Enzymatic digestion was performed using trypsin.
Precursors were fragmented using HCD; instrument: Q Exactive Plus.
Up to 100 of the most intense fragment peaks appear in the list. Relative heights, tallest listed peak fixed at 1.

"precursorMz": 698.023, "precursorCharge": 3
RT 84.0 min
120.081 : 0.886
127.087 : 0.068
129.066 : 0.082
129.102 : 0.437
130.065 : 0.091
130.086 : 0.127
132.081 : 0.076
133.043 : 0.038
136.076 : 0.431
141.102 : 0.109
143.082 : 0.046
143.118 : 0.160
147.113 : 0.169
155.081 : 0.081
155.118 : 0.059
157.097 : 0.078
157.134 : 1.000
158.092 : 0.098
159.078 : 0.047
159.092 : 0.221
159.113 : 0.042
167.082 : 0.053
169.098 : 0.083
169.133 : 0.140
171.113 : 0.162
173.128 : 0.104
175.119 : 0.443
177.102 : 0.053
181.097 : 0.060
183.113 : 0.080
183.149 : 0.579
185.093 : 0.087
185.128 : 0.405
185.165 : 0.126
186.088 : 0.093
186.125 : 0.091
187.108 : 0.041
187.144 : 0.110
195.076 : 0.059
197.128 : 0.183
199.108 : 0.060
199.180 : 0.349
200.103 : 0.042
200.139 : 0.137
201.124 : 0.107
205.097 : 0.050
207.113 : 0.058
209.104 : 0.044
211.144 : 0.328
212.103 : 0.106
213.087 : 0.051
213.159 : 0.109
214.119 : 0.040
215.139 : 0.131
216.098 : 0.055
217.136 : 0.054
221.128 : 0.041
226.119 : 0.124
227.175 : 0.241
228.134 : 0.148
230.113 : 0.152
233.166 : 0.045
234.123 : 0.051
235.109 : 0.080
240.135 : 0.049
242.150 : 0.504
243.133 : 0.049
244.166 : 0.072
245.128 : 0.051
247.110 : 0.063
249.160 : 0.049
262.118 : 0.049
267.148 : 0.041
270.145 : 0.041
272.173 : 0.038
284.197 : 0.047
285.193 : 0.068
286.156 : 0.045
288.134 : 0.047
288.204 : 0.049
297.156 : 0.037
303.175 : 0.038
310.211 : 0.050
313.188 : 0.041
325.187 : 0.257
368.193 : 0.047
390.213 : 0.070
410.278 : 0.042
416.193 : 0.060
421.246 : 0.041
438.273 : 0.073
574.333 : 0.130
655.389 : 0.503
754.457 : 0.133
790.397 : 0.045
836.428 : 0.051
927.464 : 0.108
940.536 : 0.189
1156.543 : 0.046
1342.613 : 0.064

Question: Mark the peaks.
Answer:
175.12 → y1 +R
303.18 → y2 +Q
390.21 → y3 +S
574.33 → y5 +AL
790.40 → y7 +TD
927.46 → y8 +H
1156.54 → y10 +ND
1342.61 → y11 +W
185.13 → b2 +AI
242.15 → b3 +G
313.19 → b4 +A
158.09 → y1-NH3
157.13 → a2
285.19 → a4
226.12 → internal GAP
325.19 → internal PIN
438.27 → internal PINI
159.09 → immonium W

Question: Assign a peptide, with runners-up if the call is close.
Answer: AIGAPINIWNDHTDALSQR - 99%

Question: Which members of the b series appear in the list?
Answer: b2, b3 and b4.